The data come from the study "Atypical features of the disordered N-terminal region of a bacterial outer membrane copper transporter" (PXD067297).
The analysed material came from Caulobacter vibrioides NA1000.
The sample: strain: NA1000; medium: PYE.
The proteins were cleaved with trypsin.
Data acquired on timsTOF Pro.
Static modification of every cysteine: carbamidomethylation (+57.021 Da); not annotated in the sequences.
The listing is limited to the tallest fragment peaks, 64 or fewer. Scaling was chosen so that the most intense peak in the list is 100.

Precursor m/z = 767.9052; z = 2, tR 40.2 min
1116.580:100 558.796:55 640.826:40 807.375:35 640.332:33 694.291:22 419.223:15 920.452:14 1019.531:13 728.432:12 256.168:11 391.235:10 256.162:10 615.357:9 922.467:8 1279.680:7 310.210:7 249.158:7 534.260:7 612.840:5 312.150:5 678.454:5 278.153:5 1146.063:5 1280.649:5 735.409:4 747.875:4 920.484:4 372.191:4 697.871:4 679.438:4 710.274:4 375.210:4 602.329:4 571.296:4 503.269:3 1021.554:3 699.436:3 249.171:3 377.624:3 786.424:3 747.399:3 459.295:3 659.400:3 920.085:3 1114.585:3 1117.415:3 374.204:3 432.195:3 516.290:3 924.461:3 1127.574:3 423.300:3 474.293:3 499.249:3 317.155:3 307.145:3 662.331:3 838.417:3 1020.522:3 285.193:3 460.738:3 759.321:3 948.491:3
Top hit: AAIYPVILCGGSGTR (prob. 0.99)
Formula: C67H111N19O20S; Theoretical neutral mass: 1533.7973 Da; Error: -1.0 ppm; Matched intensity: 61%; Backbone bonds with an ion: 7 of 14; Protein match: mannose-1-phosphate guanylyltransferase (CCNA_03733, A0A0H3CDV9); Protein positions: 2-16; Protein's organism: Caulobacter vibrioides; Neutral mass: 1533.796 Da; Residues whose order the peaks leave open: A1-I3, G10-R15
Peak annotations: 256.168 b3, 310.210 int. PVI, 374.204 int. IYP, 391.235 a4, 419.223 b4, 460.738 y9++, 516.290 b5, 534.260 y6, 558.796 y11++, 615.357 b6, 640.332 y12++, 694.291 y7, 728.432 b7, 807.375 y8, 920.452 y9, 1019.531 y10, 1116.580 y11